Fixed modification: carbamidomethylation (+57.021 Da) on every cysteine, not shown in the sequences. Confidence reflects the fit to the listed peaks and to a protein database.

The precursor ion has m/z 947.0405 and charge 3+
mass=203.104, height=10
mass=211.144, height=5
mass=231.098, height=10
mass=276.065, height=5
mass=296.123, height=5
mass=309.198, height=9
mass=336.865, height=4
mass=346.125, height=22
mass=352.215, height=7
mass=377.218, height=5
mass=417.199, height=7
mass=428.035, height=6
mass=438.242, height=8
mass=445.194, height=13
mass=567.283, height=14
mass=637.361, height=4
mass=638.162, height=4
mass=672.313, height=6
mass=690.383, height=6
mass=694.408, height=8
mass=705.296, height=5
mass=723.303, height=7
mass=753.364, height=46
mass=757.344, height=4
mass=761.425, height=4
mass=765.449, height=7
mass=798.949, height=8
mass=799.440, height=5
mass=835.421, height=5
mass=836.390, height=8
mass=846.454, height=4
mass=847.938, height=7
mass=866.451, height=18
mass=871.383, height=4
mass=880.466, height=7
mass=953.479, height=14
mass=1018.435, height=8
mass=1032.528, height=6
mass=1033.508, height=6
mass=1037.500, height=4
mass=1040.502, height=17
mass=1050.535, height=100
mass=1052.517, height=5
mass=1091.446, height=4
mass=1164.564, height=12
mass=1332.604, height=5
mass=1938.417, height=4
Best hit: TEDVMFIS[+79.9663]DNES[+79.9663]FNPSLWEEQR[+6.0201]
Estimated confidence: very likely, 90%
Formula: C110[13C]6H171N29O48P2S
Error: -8.2 ppm
Explained intensity: 63%
Cleavages seen: 12 of 21
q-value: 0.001
Species: Homo sapiens
Measured neutral mass: 2838.100 Da
Matched peaks:
| m/z | ion |
|---|---|
| 309.198 | y2 +QR[+6.0201] |
| 438.242 | y3 +E |
| 567.283 | y4 +E |
| 753.364 | y5 +W |
| 866.451 | y6 +L |
| 953.479 | y7 +S |
| 1050.535 | y8 +P |
| 231.098 | b2 +TE |
| 346.125 | b3 +D |
| 445.194 | b4 +V |
| 723.303 | b6 +MF |
| 836.390 | b7 +I |
| 1032.528 | y8-H2O |
| 1033.508 | y8-NH3 |
| 705.296 | b6-H2O |
| 203.104 | a2 |
| 417.199 | a4 |

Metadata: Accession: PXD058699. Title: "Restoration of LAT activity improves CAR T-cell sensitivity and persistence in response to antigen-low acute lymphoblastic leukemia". The sample originates from Homo sapiens. Enzyme used for proteolysis: trypsin. The measurements were made on Q Exactive HF-X. Charge deconvolution was applied to those fragments whose charge was readable.